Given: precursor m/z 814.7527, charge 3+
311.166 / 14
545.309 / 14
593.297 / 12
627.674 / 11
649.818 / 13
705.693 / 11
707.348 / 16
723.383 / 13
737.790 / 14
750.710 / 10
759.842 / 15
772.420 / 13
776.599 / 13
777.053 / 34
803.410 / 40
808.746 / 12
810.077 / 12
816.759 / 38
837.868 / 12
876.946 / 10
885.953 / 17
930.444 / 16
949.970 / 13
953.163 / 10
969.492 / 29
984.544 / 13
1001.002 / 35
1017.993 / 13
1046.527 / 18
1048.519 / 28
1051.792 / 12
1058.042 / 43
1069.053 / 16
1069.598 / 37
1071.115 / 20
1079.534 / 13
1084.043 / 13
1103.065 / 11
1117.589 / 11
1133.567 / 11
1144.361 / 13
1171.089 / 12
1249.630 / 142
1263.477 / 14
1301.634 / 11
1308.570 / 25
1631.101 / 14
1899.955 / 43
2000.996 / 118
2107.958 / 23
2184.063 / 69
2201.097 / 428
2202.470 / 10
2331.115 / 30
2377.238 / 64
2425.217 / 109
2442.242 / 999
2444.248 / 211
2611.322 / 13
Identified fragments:
m/z 1048.519: y8
m/z 593.297: y9(2+)
m/z 885.953: y14(2+)
m/z 1899.955: y15
m/z 2000.996: y16
m/z 1001.002: y16(2+)
m/z 2201.097: y18
m/z 876.946: y14-H2O(2+)
m/z 2184.063: y18-NH3
m/z 311.166: b3-H2O
m/z 808.746: precursor-H2O(3+)
m/z 2442.242: precursor
Best match: LQSLTENLTKEHLM(+15.99)LEEELR
Reliability: good, 90%
Mods: oxidation on M14
Theoretical neutral mass: 2441.2472 Da
Mass error: -4.5 ppm
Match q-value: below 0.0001
Protein's organism: Homo sapiens
Residues whose order the peaks leave open: L1-Q2, S3-L4, N7-E11, L13-R20

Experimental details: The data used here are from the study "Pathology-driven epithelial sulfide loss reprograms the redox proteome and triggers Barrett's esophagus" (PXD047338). The sample originates from Homo sapiens. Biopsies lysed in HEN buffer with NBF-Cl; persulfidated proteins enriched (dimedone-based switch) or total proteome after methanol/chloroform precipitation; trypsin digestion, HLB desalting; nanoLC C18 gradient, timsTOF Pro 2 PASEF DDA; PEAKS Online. The sample: material: esophageal biopsy. The enzyme used for digestion was trypsin. The mass spectrometer used for acquisition was timsTOF Pro 2.